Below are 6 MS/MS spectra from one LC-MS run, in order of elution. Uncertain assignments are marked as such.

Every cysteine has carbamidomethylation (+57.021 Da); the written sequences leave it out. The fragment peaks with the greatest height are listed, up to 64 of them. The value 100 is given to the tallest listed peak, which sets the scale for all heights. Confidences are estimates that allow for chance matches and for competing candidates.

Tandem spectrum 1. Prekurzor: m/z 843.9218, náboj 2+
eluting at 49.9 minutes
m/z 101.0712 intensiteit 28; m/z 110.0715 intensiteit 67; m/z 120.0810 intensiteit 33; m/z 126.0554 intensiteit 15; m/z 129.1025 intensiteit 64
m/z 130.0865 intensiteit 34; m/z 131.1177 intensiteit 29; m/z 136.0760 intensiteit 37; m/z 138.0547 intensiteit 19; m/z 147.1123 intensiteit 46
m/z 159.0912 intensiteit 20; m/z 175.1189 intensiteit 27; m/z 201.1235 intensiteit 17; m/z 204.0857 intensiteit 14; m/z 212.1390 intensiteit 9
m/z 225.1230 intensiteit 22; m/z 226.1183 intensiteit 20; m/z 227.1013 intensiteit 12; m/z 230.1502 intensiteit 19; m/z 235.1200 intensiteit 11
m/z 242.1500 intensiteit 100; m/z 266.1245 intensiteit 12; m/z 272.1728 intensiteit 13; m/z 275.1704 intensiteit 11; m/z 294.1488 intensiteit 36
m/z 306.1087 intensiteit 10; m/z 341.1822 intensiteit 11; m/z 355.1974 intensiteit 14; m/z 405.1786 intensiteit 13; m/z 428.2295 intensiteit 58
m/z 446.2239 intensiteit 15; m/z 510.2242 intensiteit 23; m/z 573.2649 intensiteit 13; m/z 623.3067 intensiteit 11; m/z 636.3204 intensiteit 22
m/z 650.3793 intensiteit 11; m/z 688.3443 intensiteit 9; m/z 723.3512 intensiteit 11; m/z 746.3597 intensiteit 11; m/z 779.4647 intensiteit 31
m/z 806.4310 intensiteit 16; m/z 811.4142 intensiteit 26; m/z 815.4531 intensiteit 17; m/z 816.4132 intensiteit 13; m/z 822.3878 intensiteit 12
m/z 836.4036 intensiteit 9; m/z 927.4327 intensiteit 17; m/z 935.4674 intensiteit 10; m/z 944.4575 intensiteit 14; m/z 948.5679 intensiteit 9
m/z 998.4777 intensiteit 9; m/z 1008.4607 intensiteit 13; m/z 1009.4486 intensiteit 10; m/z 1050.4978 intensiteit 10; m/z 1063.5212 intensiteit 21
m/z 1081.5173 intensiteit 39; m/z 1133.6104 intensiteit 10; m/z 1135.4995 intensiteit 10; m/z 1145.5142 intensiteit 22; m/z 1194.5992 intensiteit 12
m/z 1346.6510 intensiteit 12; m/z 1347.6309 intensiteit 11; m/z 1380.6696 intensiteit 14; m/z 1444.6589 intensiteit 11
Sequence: LQWLHQQELSEM(+15.99)K picked at isotope +1 (99%)
PTMs: oxidation on M12
Elemental formula: C74H116N20O23S
Share of listed intensity explained: 52%
Cleavages seen: 9 of 12
Protein's organism: Homo sapiens
Measured neutral mass: 1685.829 Da (M+1 peak)
Ion assignments: 147.11 = y1 | 294.15 = y2 | 510.22 = y4 | 623.31 = y5 | 1008.46 = y8 | 1145.51 = y9 | 573.26 = y9^2+ | 242.15 = b2 | 428.23 = b3 | 806.43 = b6 | 1063.52 = b8 | 129.10 = y1-H2O | 130.09 = y1-NH3 | 230.15 = y2-CH4SO | 405.18 = y3-H2O | 446.22 = y4-CH4SO | 816.41 = y7-CH4SO | 225.12 = b2-NH3 | 688.34 = b11-NH3^2+ | 811.41 = parent-CH4SO^2+ | 101.07 = imm. Q | 110.07 = imm. H | 159.09 = imm. W

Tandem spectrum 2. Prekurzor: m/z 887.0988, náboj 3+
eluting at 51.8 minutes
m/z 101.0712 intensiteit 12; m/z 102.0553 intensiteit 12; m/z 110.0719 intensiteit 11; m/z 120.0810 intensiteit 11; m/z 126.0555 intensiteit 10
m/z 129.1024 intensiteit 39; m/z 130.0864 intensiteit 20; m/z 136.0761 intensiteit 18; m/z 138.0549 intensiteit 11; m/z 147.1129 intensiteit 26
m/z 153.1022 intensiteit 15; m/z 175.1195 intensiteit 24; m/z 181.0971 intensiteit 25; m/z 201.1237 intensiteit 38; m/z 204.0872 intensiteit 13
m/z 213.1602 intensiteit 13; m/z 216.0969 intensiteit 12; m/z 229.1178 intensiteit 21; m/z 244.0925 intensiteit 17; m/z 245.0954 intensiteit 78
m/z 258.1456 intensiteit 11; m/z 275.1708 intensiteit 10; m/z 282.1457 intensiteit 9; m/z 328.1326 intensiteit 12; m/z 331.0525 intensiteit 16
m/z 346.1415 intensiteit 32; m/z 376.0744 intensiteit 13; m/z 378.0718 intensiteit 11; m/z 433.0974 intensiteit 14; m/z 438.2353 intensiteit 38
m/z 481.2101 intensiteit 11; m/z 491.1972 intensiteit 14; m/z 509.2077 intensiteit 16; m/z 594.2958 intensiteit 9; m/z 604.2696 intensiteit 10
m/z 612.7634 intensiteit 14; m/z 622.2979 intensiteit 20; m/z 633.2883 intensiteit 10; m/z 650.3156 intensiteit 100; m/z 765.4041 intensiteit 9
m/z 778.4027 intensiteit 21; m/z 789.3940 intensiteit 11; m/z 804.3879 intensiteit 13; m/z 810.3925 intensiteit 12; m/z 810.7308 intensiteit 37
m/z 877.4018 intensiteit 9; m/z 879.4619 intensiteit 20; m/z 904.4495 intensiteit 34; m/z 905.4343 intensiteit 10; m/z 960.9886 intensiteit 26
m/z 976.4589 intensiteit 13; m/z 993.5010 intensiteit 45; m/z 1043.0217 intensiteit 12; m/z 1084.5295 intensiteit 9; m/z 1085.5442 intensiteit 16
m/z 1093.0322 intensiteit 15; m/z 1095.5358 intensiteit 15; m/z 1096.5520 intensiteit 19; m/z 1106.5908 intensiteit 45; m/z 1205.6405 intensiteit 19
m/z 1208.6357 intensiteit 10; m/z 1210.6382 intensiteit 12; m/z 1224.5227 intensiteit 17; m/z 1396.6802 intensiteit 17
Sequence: VEPM(+15.99)TYLGSSQNEVLNTKPDYQK picked at isotope +2 (99%)
PTMs: oxidation on M4
Elemental formula: C115H181N29O41S
Share of listed intensity explained: 66%
Cleavages seen: 13 of 22
Protein's organism: Homo sapiens
Measured neutral mass: 2658.275 Da (M+2 peak)
Ion assignments: 147.11 = y1 | 275.17 = y2 | 438.24 = y3 | 650.32 = y5 | 778.40 = y6 | 879.46 = y7 | 993.50 = y8 | 1106.59 = y9 | 1205.64 = y10 | 904.45 = y16^2+ | 960.99 = y17^2+ | 1093.03 = y19^2+ | 810.39 = y21^3+ | 229.12 = b2 | 129.10 = y1-H2O | 130.09 = y1-NH3 | 258.15 = y2-NH3 | 633.29 = y5-NH3 | 1084.53 = y19-NH3^2+ | 976.46 = b9-H2O | 201.12 = a2 | 213.16 = int. VL | 216.10 = int. SQ | 244.09 = int. NE | 245.10 = int. PM(+15.99) | 328.13 = int. PM(+15.99)T-H2O | 346.14 = int. PM(+15.99)T | 509.21 = int. PM(+15.99)TY | 101.07 = imm. Q | 102.06 = imm. E | 136.08 = imm. Y | 810.73 = y21^3+ iso1

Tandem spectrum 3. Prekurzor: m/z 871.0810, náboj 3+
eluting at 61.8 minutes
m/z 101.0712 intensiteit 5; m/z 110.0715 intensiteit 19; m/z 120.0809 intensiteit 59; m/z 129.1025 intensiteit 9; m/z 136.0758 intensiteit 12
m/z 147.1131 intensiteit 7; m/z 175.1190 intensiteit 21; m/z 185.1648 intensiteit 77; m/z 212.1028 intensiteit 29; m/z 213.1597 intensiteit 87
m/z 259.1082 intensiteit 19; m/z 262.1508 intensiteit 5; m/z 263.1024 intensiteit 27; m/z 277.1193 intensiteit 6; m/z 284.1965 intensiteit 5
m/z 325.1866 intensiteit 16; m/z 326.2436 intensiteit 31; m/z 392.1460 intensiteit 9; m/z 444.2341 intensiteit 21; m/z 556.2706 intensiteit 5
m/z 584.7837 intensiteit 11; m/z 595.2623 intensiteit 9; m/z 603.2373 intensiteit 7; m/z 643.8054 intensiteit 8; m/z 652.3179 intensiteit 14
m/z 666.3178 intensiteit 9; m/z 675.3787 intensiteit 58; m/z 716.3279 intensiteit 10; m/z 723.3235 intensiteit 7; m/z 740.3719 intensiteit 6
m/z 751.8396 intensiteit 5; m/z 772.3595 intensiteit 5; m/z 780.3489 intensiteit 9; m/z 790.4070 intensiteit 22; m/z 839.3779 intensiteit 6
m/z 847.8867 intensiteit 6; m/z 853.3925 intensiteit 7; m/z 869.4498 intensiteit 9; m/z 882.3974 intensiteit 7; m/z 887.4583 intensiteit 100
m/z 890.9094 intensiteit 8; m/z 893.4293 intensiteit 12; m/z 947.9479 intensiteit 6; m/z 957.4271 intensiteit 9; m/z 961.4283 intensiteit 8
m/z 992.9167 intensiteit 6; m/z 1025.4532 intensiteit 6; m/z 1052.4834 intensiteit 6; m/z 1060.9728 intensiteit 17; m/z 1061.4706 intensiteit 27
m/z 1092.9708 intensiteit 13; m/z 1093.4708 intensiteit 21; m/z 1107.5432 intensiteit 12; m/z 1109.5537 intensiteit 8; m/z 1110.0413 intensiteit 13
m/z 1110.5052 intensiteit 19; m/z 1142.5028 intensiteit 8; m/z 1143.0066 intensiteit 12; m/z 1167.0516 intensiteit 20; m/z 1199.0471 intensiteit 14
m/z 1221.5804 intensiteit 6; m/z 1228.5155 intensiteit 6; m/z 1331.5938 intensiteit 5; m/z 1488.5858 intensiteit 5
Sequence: IVLVAEQRPDASEEDSFQWM(+15.99)SR picked at isotope +2 (80%) / IVLVAEQRPDASEEDSFQW(+15.99)MSR picked at isotope +2 (10%)
The peaks do not settle the modification site.
Protein's organism: Homo sapiens
Measured neutral mass: 2610.221 Da (M+2 peak)
Ion assignments for the first candidate: 175.12 = y1 | 262.15 = y2 | 595.26 = y4 | 723.32 = y5 | 957.43 = y7 | 1488.59 = y12 | 992.92 = y16^2+ | 1092.97 = y18^2+ | 1142.50 = y19^2+ | 1199.05 = y20^2+ | 213.16 = b2 | 326.24 = b3 | 893.43 = y7-CH4SO | 1060.97 = y18-CH4SO^2+ | 1110.51 = y19-CH4SO^2+ | 185.16 = a2 | 284.20 = int. LVA | 101.07 = imm. Q | 120.08 = imm. F | 1061.47 = y18-CH4SO^2+ iso1 | 1093.47 = y18^2+ iso1 | 1143.01 = y19^2+ iso1

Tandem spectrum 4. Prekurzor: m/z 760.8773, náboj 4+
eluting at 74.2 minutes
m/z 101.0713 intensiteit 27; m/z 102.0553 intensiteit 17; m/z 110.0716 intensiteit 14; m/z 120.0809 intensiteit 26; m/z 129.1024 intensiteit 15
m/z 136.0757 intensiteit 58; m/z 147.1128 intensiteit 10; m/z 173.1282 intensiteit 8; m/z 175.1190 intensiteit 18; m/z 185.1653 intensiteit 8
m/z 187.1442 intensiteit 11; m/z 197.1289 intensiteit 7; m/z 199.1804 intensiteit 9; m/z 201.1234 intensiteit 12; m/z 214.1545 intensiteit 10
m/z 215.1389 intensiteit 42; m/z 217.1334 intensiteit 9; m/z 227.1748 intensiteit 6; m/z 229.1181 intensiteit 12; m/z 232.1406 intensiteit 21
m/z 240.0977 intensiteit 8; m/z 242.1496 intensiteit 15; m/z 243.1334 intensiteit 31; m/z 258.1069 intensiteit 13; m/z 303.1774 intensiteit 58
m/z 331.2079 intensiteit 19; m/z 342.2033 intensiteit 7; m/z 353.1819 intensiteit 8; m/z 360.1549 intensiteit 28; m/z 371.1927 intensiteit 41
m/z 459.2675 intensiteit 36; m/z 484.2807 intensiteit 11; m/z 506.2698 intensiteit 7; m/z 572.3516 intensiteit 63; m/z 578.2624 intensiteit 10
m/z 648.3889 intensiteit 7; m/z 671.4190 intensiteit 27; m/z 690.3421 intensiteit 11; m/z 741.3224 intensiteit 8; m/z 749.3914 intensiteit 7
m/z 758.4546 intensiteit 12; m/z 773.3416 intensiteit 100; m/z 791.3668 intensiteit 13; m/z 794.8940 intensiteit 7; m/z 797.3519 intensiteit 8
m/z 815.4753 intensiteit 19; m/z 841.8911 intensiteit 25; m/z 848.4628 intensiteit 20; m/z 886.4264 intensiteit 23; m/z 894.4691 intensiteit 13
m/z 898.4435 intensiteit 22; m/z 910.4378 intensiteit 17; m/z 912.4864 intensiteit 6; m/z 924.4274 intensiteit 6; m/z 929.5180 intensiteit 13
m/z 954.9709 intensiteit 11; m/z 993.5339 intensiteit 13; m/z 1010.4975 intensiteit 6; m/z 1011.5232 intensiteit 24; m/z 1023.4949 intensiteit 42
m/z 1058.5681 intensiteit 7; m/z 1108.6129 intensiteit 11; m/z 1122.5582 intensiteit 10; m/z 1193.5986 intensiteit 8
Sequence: KHVGPETVYPFDFAYTEENGSVLQVGR picked at isotope +1 (99%)
PTMs: none
Elemental formula: C138H203N35O43
Share of listed intensity explained: 42%
Cleavages seen: 14 of 26
Protein's organism: Homo sapiens
Measured neutral mass: 3039.480 Da (M+1 peak)
Ion assignments: 175.12 = y1 | 232.14 = y2 | 331.21 = y3 | 459.27 = y4 | 572.35 = y5 | 671.42 = y6 | 758.45 = y7 | 815.48 = y8 | 929.52 = y9 | 1058.57 = y10 | 749.39 = b7 | 848.46 = b8 | 1011.52 = b9 | 506.27 = b9^2+ | 794.89 = b14^2+ | 912.49 = y9-NH3 | 360.15 = int. PFD | 578.26 = int. PFDFA | 741.32 = int. PFDFAY | 101.07 = imm. Q | 102.06 = imm. E | 110.07 = imm. H | 120.08 = imm. F | 136.08 = imm. Y

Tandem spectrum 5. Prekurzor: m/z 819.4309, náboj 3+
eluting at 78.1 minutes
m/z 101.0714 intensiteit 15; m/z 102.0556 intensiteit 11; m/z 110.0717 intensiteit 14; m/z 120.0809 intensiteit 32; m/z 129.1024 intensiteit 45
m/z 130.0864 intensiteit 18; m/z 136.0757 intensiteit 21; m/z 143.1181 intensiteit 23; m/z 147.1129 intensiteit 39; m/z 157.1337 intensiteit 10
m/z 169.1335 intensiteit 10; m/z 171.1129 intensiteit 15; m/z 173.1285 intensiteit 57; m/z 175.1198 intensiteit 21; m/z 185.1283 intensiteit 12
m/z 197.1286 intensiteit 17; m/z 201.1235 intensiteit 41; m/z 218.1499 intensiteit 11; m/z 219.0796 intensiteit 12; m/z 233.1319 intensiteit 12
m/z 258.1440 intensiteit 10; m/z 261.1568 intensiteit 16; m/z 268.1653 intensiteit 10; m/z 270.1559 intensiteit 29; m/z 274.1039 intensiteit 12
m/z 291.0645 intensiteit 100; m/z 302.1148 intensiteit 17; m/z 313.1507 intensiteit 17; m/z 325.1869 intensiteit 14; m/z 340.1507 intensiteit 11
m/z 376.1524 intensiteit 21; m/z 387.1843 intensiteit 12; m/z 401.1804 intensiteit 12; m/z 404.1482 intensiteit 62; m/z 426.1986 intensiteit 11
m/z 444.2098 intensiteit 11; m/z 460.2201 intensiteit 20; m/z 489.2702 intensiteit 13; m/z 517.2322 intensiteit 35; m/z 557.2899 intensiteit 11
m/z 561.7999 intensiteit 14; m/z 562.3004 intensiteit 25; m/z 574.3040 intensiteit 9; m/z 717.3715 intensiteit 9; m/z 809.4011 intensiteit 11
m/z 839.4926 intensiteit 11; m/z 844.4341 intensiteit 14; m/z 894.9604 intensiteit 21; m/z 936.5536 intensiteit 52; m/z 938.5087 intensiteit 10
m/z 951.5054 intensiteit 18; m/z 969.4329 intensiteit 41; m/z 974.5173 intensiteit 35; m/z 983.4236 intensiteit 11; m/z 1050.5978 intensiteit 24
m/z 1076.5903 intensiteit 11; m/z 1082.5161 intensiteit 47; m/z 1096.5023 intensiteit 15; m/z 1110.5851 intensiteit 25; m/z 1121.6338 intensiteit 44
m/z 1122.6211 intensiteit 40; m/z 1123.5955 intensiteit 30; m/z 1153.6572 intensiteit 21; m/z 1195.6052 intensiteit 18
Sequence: GTHM(+15.99)GPSEIGLLATVGVTEVEVNK picked at isotope +2 (65%)
Measured neutral mass: 2455.271 Da (M+2 peak)
Ion assignments: 147.11 = y1 | 261.16 = y2 | 489.27 = y4 | 717.37 = y6 | 974.52 = y9 | 983.42 = b10 | 1096.50 = b11 | 129.10 = y1-H2O | 130.09 = y1-NH3 | 102.06 = imm. E | 110.07 = imm. H

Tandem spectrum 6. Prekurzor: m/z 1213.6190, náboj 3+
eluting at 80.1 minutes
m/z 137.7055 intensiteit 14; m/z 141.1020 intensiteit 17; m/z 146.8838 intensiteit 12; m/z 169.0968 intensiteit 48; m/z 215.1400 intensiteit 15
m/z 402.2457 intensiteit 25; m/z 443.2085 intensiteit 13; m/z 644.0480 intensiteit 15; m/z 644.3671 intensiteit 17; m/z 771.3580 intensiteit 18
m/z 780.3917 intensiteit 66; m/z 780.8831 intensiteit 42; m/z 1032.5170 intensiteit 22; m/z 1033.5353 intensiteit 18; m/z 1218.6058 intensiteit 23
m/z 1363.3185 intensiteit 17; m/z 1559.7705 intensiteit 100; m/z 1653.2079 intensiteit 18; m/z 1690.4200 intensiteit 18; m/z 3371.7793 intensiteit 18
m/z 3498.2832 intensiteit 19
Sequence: EIEAAGEALQSVHAVFSAPAVPSGTGQTSAELEVQR picked at isotope +2 (60%)
Measured neutral mass: 3637.835 Da (M+2 peak)
Ion assignments: 402.25 = y3 | 644.37 = y5 | 1032.52 = y9 | 1559.77 = y15 | 780.39 = y15^2+ | 443.21 = b4 | 771.36 = b8 | 215.14 = a2 | 141.10 = int. AP-CO | 169.10 = int. AP

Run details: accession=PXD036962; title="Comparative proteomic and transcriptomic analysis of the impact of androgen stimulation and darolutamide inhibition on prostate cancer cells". The analysed material came from Homo sapiens. Sample conditions: strain: VCaP; material: prostate cancer cell line. Proteins were digested with trypsin. Acquisition: HCD on Q Exactive Plus.